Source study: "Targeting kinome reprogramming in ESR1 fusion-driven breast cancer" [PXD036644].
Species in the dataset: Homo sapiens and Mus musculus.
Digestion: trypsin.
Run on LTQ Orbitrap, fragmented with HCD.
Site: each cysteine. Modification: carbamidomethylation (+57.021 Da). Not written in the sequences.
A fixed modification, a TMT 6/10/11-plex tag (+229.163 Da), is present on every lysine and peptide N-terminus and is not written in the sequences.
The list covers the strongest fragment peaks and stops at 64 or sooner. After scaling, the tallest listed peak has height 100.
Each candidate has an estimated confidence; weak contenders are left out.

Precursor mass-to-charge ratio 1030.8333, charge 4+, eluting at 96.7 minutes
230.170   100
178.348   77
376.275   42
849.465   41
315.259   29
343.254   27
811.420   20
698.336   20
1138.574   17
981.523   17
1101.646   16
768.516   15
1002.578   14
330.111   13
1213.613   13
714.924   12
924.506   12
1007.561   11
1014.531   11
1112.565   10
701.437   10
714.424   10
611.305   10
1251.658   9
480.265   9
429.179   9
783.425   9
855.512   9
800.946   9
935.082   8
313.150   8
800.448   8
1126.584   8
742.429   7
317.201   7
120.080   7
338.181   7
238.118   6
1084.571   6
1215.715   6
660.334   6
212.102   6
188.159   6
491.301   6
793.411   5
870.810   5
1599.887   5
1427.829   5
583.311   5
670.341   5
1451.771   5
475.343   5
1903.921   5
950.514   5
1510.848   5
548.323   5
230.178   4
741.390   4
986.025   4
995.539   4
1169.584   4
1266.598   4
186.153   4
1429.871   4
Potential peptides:
  IPNTSLFVPLTVKPQGPSADGDVGAELTRPLDK (0.90)
Formula: C177[13C]12H310N43[15N]3O55
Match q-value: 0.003
Measured neutral mass: 4119.304 Da
Order taken from the database: P2-S5, P9-K13, P14-D20, G21-D22, V23-R29, P30-L31
Explained peaks:
230.170 intact tag
376.275 y1
315.259 a1
343.254 b1
1101.646 b8
768.516 int PLTVK
1002.578 b7
714.924 y11 2+ M+1
701.437 y4
714.424 y11 2+
855.512 b6
800.946 y13 2+ M+1
935.082 b13 2+
313.150 int PNT
800.448 y13 2+
1126.584 y20 2+
742.429 b5
120.080 imm. F
660.334 int PNTSLF
491.301 y2
1599.887 y13
1427.829 y11